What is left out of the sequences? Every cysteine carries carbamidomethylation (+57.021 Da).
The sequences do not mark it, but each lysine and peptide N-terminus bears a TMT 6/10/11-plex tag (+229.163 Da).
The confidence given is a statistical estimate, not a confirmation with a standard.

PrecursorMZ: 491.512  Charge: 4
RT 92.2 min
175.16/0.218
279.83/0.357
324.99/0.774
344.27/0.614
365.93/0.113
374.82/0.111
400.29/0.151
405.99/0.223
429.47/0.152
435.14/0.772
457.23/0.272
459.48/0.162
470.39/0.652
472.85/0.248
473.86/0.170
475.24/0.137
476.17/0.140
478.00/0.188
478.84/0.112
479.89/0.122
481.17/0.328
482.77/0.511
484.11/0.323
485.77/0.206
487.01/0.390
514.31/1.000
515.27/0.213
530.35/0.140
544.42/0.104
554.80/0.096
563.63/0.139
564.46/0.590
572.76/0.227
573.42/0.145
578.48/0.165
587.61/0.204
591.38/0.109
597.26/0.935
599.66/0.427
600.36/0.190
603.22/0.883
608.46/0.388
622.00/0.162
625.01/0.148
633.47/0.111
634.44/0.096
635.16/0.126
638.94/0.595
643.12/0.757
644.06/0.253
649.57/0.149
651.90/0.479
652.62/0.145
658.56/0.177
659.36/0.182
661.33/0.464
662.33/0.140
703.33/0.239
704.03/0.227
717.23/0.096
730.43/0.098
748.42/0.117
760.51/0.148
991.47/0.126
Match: NLGFSAGDREENIRR [confident]
Modifications: only the fixed ones
Formula: C79[13C]4H136N27[15N]O27
Monoisotopic mass: 1962.0234 Da
Intensity explained: 47%
Bond coverage: 12 of 14
Organism: Rattus norvegicus
Precursor neutral mass: 1962.019 Da
Residues the ladder does not order: R9-E10, I13-R14
Peak assignments:
175.16  y1
279.83  y4^2+
324.99  y7^3+
344.27  b1
435.14  y11^3+
457.23  b2
484.11  y12^3+
514.31  b3
515.27  b3 isotope
544.42  y8^2+
572.76  y9^2+
597.26  b14^3+
608.46  y10^2+
638.94  b10^2+
651.90  y11^2+
661.33  b4
662.33  b4 isotope
703.33  b11^2+
730.43  b5-18
748.42  b5
760.51  b12^2+
991.47  b8

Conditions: The sample is from Rattus norvegicus. Recorded for this sample: strain: Han Wistar (RjHan:WI); time: 12 weeks on diet; diet: CDAA and CSAA animals mixed in one TMT plex. Digestion was done with trypsin. Acquisition: CID on Orbitrap Fusion Lumos. MS2 resolution: low (0.5 m/z tolerance).